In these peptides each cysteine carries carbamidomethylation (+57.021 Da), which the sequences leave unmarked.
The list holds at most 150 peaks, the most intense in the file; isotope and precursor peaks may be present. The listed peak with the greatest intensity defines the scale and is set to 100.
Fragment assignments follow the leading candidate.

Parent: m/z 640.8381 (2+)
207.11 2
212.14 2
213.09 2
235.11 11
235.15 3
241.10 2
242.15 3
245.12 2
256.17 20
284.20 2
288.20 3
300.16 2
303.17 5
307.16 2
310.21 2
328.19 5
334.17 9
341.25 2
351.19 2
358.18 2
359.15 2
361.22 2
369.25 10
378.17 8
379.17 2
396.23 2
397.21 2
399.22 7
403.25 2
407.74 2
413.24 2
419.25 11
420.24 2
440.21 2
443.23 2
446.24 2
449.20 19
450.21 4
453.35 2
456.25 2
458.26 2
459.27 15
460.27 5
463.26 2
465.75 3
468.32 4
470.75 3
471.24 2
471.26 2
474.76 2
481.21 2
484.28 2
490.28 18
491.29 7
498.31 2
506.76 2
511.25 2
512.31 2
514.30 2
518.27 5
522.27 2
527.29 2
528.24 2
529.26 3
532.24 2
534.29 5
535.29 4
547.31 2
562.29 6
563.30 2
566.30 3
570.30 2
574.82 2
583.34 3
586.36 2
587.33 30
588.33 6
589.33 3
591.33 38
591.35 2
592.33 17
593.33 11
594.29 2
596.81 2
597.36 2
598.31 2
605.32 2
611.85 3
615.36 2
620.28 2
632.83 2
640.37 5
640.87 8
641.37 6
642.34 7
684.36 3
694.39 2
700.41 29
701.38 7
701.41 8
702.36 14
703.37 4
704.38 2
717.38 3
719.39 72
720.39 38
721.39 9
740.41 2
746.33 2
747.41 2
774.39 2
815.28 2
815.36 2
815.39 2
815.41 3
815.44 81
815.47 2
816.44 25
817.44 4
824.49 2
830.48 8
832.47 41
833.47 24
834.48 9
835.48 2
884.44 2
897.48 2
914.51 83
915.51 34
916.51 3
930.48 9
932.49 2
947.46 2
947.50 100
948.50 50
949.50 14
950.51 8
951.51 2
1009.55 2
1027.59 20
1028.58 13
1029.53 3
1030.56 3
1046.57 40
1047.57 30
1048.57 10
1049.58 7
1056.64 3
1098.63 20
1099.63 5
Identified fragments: 419.25 -> y3 +LMR; 490.28 -> y4 +A; 591.33 -> y5 +T; 719.39 -> y6 +Q; 832.47 -> y7 +L; 947.50 -> y8 +D; 1046.57 -> y9 +V; 605.32 -> y10^2 +Y; 235.11 -> b2 +AY; 334.17 -> b3 +V; 449.20 -> b4 +D; 562.29 -> b5 +L; 701.38 -> y6-H2O; 702.36 -> y6-NH3; 351.19 -> y6-H2O^2; 815.44 -> y7-NH3; 407.74 -> y7-H2O^2; 930.48 -> y8-NH3; 1029.53 -> y9-NH3; 596.81 -> y10-NH3^2; 207.11 -> a2; 534.29 -> a5; 242.15 -> LQ internal; 328.19 -> VDL internal; 378.17 -> YVD internal; 379.17 -> YVD internal isotope; 450.21 -> b4 isotope; 491.29 -> y4 isotope; 592.33 -> y5 isotope; 593.33 -> y5 2nd isotope; 703.37 -> y6-NH3 isotope; 704.38 -> y6-NH3 2nd isotope; 720.39 -> y6 isotope; 721.39 -> y6 2nd isotope; 816.44 -> y7-NH3 isotope; 817.44 -> y7-NH3 2nd isotope; 833.47 -> y7 isotope; 834.48 -> y7 2nd isotope; 835.48 -> y7 3rd isotope; 948.50 -> y8 isotope; 949.50 -> y8 2nd isotope; 950.51 -> y8 3rd isotope; 1047.57 -> y9 isotope; 1048.57 -> y9 2nd isotope; 1049.58 -> y9 3rd isotope
Ranking:
#1 AYVDLQTALMR (0.99)
Molecular formula: C56H93N15O17S
Explained intensity: 60%
Order taken from the database: L9-R11

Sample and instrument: Derived from Adineta vaga. Enzyme used for proteolysis: trypsin. MS instrument: timsTOF Pro.